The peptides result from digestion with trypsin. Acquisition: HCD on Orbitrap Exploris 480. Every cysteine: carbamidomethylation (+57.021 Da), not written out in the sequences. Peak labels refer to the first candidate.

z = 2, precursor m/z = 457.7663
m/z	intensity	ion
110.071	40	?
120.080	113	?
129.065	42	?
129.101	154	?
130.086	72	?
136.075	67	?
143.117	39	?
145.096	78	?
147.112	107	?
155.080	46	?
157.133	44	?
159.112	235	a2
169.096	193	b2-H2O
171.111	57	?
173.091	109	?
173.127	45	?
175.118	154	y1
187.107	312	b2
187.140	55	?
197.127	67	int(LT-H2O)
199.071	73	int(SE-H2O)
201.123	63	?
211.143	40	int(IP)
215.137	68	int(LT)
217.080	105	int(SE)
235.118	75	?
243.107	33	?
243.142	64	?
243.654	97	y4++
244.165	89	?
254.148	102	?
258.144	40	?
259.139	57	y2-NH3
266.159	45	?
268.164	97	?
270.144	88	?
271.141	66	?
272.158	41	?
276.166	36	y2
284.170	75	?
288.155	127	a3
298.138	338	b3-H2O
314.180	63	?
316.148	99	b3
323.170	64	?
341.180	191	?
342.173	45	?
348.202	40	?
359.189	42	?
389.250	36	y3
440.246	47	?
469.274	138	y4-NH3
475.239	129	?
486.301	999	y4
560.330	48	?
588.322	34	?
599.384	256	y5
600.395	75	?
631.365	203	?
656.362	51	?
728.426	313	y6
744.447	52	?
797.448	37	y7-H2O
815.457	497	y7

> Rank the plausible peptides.
VSEIPLTR (confidence 99%)

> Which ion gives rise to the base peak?
That's y4 at m/z 486.301, in other words the last 4 residues (PLTR), charge 1+.